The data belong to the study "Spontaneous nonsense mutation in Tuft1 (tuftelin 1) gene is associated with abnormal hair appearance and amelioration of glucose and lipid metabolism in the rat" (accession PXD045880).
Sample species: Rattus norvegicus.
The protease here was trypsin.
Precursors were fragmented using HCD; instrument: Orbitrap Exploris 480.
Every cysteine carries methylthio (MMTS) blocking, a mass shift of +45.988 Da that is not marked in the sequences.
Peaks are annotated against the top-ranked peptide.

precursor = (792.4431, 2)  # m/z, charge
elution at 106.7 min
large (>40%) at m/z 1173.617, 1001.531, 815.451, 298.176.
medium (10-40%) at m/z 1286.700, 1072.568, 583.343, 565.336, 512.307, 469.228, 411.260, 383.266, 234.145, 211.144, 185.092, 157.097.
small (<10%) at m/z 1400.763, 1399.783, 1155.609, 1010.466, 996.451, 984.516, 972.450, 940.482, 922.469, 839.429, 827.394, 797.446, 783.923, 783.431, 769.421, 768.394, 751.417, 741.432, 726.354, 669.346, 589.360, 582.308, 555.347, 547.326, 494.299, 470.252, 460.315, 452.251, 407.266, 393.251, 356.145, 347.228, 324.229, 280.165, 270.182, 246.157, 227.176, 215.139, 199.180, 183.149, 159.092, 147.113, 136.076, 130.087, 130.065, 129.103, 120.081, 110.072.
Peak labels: 147.113 y1 +K, 234.145 y2 +S, 347.228 y3 +I, 460.315 y4 +L, 589.360 y5 +E, 815.451 y7 +PE, 1001.531 y8 +W, 1072.568 y9 +A, 1173.617 y10 +T, 1286.700 y11 +I, 1399.783 y12 +L, 185.092 b2 +SP, 298.176 b3 +L, 411.260 b4 +I, 512.307 b5 +T, 583.343 b6 +A, 769.421 b7 +W, 129.103 y1-18, 130.087 y1-17, 797.446 y7-18, 1155.609 y10-18, 280.165 b3-18, 393.251 b4-18, 494.299 b5-18, 565.336 b6-18, 751.417 b7-18, 157.097 a2, 270.182 a3, 383.266 a4, 555.347 a6, 741.432 a7, 783.431 parent-18^2, 783.923 parent-17^2, 183.149 PL-28 internal, 199.180 LI-28 internal, 211.144 PL internal, 215.139 IT internal, 227.176 LI internal, 324.229 PLI internal, 356.145 PEE internal, 469.228 PEEL internal, 669.346 PEELIS internal, 159.092 immonium W
Proposed peptide: SPLITAWPEELISK (confident)
Modified residues: none
Theoretical neutral mass: 1582.8607 Da
Mass error: +6.9 ppm
Bonds covered: 11 of 13
Species: Rattus norvegicus
Neutral mass: 1582.872 Da
Residues the ladder does not order: S1-P2, P8-E9